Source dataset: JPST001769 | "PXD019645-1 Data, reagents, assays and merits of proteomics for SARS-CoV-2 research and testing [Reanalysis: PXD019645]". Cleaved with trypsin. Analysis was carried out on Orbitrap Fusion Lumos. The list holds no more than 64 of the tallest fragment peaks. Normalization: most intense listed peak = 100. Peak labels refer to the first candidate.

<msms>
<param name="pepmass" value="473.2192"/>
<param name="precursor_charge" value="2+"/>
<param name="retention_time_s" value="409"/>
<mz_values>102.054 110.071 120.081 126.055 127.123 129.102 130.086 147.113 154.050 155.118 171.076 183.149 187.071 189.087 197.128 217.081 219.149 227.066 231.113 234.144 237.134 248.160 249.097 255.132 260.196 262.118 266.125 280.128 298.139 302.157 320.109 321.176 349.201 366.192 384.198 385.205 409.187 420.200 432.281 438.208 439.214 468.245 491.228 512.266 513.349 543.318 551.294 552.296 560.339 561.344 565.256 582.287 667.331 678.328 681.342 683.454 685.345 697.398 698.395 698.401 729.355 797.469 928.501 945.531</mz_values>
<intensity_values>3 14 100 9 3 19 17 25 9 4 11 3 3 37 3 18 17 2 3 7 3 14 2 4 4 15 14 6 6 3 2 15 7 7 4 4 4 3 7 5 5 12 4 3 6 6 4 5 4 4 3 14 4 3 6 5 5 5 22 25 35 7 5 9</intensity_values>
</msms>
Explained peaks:
147.113 y1+
234.144 y2+
321.176 y3+
468.245 y4+
582.287 y5+
729.355 y6+
217.081 b2+
129.102 y1-H2O+
130.086 y1-NH3+
565.256 y5-NH3+
189.087 a2+
262.118 int FN
409.187 int FNF
102.054 imm(E)
120.081 imm(F)
Candidate: SEFNFSSK
ID confidence: 0.99
Lower-ranked matches: n/a
Modifications: none; Calculated monoisotopic mass: 944.4240 Da; Mass error: -0.1 ppm; Explained intensity: 51%; Backbone bonds with an ion: 6 of 7; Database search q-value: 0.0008; Observed mass: 944.424 Da